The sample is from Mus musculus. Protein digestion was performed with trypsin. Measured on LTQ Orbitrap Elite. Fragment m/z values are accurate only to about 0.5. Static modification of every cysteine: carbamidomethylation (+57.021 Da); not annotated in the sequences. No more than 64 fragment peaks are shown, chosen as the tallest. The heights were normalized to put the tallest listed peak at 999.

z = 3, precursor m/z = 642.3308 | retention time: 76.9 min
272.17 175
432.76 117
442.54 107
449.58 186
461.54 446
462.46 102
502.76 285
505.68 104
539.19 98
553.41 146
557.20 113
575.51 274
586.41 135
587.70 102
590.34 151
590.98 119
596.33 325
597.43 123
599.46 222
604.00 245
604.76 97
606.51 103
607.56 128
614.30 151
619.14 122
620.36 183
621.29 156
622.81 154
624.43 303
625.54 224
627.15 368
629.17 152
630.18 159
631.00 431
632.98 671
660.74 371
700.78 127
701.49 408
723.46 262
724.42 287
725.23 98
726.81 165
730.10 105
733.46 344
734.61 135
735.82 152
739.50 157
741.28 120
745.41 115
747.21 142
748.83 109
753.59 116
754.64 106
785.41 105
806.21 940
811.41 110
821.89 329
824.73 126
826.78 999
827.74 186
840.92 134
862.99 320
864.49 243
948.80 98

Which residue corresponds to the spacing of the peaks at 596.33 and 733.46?
With a residue mass of 137.06, histidine (H) matches the gap of 137.13.

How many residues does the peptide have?
The peptide has 17 residues.

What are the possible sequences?
NSIYKLTGAIMHFGNMK
Posterior probability: 99%

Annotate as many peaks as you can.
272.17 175 unassigned
432.76 117 unassigned
442.54 107 unassigned
449.58 186 unassigned
461.54 446 unassigned
462.46 102 unassigned
502.76 285 unassigned
505.68 104 unassigned
539.19 98 unassigned
553.41 146 y(10)^2
557.20 113 unassigned
575.51 274 unassigned
586.41 135 unassigned
587.70 102 unassigned
590.34 151 unassigned
590.98 119 unassigned
596.33 325 y(5)
597.43 123 y(5)+i
599.46 222 unassigned
604.00 245 y(11)^2
604.76 97 unassigned
606.51 103 b(5)
607.56 128 unassigned
614.30 151 unassigned
619.14 122 unassigned
620.36 183 unassigned
621.29 156 unassigned
622.81 154 unassigned
624.43 303 unassigned
625.54 224 unassigned
627.15 368 unassigned
629.17 152 unassigned
630.18 159 unassigned
631.00 431 unassigned
632.98 671 unassigned
660.74 371 y(12)^2
700.78 127 unassigned
701.49 408 b(6)-18
723.46 262 unassigned
724.42 287 y(13)^2
725.23 98 unassigned
726.81 165 unassigned
730.10 105 unassigned
733.46 344 y(6)
734.61 135 y(6)+i
735.82 152 unassigned
739.50 157 unassigned
741.28 120 unassigned
745.41 115 unassigned
747.21 142 unassigned
748.83 109 unassigned
753.59 116 unassigned
754.64 106 unassigned
785.41 105 unassigned
806.21 940 y(14)^2
811.41 110 unassigned
821.89 329 unassigned
824.73 126 b(15)^2
826.78 999 unassigned
827.74 186 unassigned
840.92 134 unassigned
862.99 320 unassigned
864.49 243 y(7)
948.80 98 unassigned

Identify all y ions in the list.
y5, y6, y7, y10, y11, y12, y13 and y14.